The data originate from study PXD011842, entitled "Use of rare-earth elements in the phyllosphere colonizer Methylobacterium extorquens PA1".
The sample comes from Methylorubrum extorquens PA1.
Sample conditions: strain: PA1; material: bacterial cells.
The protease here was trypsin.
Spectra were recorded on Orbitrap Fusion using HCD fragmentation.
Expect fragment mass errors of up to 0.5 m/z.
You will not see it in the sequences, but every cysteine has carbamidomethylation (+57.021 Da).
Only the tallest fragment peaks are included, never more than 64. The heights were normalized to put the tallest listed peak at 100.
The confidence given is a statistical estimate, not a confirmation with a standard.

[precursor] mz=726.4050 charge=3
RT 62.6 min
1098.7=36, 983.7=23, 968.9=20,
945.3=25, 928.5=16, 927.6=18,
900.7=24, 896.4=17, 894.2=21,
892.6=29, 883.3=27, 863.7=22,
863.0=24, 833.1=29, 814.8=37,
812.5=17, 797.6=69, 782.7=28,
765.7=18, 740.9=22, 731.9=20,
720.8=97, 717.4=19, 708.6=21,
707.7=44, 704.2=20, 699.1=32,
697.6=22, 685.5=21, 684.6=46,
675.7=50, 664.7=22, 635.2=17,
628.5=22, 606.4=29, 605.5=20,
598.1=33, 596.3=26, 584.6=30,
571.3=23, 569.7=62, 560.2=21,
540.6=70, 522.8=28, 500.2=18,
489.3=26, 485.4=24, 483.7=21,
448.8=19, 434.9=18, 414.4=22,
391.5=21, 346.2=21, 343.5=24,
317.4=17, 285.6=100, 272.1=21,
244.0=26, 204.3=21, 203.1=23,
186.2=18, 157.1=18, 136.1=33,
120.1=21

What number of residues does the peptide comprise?
A total of 20 residues.

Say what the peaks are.
272.1: y2; 343.5: y6^2+; 782.7: y7; 540.6: y10^2+; 598.1: y11^2+; 244.0: b4^2+; 797.6: b7; 434.9: b8^2+; 983.7: b9; 1098.7: b10; 606.4: b11^2+; 720.8: prec-18^3+

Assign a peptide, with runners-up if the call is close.
RVETVLVADDIALPDAARPR - 0.98

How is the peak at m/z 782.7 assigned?
m/z 782.7 = y7; the last 7 residues (PDAARPR), charge 1+.

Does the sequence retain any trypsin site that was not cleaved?
Missed sites: 1, after R1.

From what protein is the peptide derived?
Dihydroxyacetone kinase subunit DhaK (KEC54_05905, A0AAX3WKP7), residues 129 to 148; the same sequence is also encoded elsewhere (other genes: 1).

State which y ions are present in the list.
y2, y6, y7, y10 and y11.